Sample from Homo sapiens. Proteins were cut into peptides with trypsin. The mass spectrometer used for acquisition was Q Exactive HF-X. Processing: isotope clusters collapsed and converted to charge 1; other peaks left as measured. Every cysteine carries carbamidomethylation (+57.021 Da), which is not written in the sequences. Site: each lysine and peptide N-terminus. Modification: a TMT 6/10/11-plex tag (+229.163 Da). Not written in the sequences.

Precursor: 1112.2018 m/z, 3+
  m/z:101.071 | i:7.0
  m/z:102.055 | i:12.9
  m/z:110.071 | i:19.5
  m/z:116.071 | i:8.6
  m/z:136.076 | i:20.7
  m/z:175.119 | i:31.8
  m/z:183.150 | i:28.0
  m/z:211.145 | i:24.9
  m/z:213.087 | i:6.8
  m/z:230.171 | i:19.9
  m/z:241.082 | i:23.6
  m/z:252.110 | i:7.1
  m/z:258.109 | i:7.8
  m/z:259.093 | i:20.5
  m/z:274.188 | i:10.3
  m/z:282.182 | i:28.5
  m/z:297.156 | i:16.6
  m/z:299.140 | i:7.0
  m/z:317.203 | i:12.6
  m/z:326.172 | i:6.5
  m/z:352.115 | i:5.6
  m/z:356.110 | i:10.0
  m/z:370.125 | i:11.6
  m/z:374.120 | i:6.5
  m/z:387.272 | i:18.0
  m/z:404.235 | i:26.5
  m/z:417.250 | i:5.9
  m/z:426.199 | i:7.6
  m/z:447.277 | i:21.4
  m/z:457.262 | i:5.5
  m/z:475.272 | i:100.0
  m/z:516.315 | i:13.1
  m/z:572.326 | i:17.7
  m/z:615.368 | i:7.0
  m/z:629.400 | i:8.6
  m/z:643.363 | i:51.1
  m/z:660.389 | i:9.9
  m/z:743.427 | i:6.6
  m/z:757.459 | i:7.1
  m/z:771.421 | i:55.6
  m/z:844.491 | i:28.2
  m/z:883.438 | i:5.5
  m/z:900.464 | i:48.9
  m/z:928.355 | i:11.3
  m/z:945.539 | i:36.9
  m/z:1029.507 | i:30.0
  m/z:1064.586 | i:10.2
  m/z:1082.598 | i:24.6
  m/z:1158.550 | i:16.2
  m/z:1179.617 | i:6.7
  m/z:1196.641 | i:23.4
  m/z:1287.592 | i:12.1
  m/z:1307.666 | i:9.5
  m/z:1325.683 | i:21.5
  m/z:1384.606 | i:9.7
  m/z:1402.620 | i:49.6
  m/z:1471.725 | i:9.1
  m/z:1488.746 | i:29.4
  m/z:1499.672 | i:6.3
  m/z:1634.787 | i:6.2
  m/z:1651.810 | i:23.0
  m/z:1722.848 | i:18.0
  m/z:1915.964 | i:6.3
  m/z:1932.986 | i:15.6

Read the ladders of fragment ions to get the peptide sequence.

Precursor (3+) at m/z 1112.2018: neutral mass 3333.584 Da.

y series, C-terminal end first, starting from the mass of water plus a proton (19.018):
y1 175.119: +156.101 = R
y2 274.188: +99.069 = V
y3 387.272: +113.084 = L/I
y4 516.315: +129.043 = E
y5 629.400: +113.085 = L/I
y6 757.459: +128.059 = Q
y7 844.491: +87.032 = S
y8 945.539: +101.048 = T
y9 1082.598: +137.059 = H
y10 1196.641: +114.043 = N
y11 1325.683: +129.042 = E
y12 1488.746: +163.063 = Y
y13 1651.810: +163.064 = Y
y14 1722.848: +71.038 = A
y16 1932.986: +210.138 = a gap consistent with L/I + P
From the last y ion to the intact peptide (MH+): 1401.60 = an unresolved gap

The b ions, taken from the N-terminus, build up from a proton (1.007):
b1 317.203: +316.196 = S with the terminal +229.16
b2 404.235: +87.032 = S
b3 475.272: +71.037 = A
b4 572.326: +97.054 = P
b5 643.363: +71.037 = A
b6 771.421: +128.058 = Q
b7 900.464: +129.043 = E
b8 1029.507: +129.043 = E
b9 1158.550: +129.043 = E
b10 1287.592: +129.042 = E
b11 1402.620: +115.028 = D
b12 1499.672: +97.052 = P

The complement of y 1722.848 lies 113.08 from b 1499.672: L/I

The peptide in the match is SSAPAQEEEEDPLAYYENHTSQIEIVR, at 3333.584 Da by calculation. The ladders do not distinguish L from I.

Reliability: near certain, 99%
Assignments:
101.07  imm Q
102.06  imm E
110.07  imm H
136.08  imm Y
175.12  y1
183.15  int PL-CO
211.15  int PL
213.09  int DP
230.17  tag ion
241.08  int EE-H2O
252.11  int NH
258.11  int QE
259.09  int EE
274.19  y2
282.18  int PLA
297.16  int PAQ
317.20  b1
326.17  int DPL
356.11  int EED-H2O
374.12  int EED
387.27  y3
404.24  b2
426.20  int PAQE
447.28  a3
457.26  b3-H2O
475.27  b3
516.32  y4
572.33  b4
615.37  a5
629.40  y5
643.36  b5
743.43  a6
757.46  y6
771.42  b6
844.49  y7
883.44  b7-NH3
900.46  b7
945.54  y8
1029.51  b8
1064.59  y9-H2O
1082.60  y9
1158.55  b9
1179.62  y10-NH3
1196.64  y10
1287.59  b10
1307.67  y11-H2O
1325.68  y11
1384.61  b11-H2O
1402.62  b11
1471.73  y12-NH3
1488.75  y12
1499.67  b12
1634.79  y13-NH3
1651.81  y13
1722.85  y14
1915.96  y16-NH3
1932.99  y16